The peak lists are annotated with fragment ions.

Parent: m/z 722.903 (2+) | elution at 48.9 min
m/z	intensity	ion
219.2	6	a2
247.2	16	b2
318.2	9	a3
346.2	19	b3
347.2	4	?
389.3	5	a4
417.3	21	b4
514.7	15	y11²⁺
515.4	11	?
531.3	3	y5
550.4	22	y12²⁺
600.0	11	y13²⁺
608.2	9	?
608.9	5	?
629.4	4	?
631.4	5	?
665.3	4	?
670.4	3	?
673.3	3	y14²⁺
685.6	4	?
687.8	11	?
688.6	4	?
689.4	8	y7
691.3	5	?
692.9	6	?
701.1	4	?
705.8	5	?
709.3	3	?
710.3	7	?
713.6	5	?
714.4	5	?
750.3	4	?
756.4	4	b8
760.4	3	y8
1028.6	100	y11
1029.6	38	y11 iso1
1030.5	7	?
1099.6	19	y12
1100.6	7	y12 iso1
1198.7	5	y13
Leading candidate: VFVAPGNAGTALEAK, probable, 85%; alternatively VFVAPGNAGTAIEAK, outside chance, 15%
These differ only by I and L, which have the same mass.
PTMs: none
Calculated mass: 1443.7722 Da
Cleavages seen: 7 of 14
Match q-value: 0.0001
Order not shown by the fragments: P5-N7, G9-T10, A11-K15

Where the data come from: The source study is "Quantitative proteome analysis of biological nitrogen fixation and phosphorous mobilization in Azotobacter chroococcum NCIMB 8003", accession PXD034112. Conditions of this sample: organism: Azotobacter chroococcum; strain: NCIMB 8003; material: cells. enzyme=trypsin. The instrument was Orbitrap Fusion, and the fragmentation method was CID. The fragment scans are low resolution (about ±0.5 m/z).